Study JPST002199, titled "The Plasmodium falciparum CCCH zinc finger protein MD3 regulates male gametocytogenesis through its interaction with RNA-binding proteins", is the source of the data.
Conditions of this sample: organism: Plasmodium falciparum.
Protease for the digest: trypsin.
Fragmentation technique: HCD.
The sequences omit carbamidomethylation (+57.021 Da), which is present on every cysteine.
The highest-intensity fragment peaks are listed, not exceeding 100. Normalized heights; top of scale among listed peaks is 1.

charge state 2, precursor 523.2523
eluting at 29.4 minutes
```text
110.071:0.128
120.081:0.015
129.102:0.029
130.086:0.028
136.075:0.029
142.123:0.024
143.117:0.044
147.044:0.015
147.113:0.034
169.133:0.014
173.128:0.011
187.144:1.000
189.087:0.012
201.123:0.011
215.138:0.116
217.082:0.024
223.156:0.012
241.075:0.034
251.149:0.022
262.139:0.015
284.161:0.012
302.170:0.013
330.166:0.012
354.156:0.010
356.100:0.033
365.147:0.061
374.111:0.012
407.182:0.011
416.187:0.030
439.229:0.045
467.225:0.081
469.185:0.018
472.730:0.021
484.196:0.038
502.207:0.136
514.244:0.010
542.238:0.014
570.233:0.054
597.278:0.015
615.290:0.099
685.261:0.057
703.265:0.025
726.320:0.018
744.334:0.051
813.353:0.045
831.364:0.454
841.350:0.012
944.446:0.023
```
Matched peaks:
189.09: a2
215.14: y2
217.08: b2
284.16: y3-H2O
302.17: y3
514.24: p-H2O^2
597.28: b6-H2O
615.29: b6
726.32: b7-H2O
744.33: b7
813.35: b8-H2O
831.36: b8
944.45: y9
Potential peptides:
#1 TDAVLDESPV (confidence 85%)
Modified residues: none
Chemical formula: C44H72N10O19
Calculated mass: 1044.4975 Da
Mass error: -7.1 ppm
Intensity explained: 29%
Observed mass: 1044.490 Da